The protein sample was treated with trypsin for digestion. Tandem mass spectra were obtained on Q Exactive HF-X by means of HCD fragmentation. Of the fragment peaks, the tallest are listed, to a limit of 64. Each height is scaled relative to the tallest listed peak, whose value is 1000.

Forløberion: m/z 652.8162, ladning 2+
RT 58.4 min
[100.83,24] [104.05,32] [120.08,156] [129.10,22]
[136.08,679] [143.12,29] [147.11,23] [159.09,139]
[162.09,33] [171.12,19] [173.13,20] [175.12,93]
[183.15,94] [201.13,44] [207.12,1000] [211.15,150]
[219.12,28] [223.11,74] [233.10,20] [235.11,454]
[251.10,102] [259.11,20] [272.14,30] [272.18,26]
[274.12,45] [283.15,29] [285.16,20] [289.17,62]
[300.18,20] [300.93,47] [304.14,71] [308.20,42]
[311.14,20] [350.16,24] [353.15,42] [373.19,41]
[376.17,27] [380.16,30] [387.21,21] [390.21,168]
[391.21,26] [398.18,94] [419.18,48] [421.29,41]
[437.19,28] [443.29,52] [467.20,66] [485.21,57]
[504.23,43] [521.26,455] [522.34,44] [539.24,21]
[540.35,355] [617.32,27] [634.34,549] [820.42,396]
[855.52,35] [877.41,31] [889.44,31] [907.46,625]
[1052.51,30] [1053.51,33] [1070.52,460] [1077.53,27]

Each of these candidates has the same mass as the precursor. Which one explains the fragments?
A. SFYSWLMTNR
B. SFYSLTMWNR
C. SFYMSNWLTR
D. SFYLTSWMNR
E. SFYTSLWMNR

(A)

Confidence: confident
Assignments: Imm-M (104.05), Imm-F (120.08), Imm-Y (136.08), Imm-W (159.09), y1 (175.12), a2 (207.12), internal-YS-CO (223.11), internal-MT (233.10), b2 (235.11), internal-YS (251.10), y2-NH3 (272.14), internal-WL-CO (272.18), internal-SW (274.12), internal-FY-CO (283.15), y2 (289.17), internal-WL (300.18), internal-FY (311.14), y3-NH3 (373.19), b3-H2O (380.16), internal-SWL (387.21), y3 (390.21), b3 (398.18), internal-YSW-H2O (419.18), internal-YSW (437.19), b4-H2O (467.20), b4 (485.21), y4-NH3 (504.23), y4 (521.26), y5-NH3 (617.32), y5 (634.34), y6 (820.42), y7-H2O (889.44), y7 (907.46), y8-H2O (1052.51), y8-H2O iso1 (1053.51), y8 (1070.52)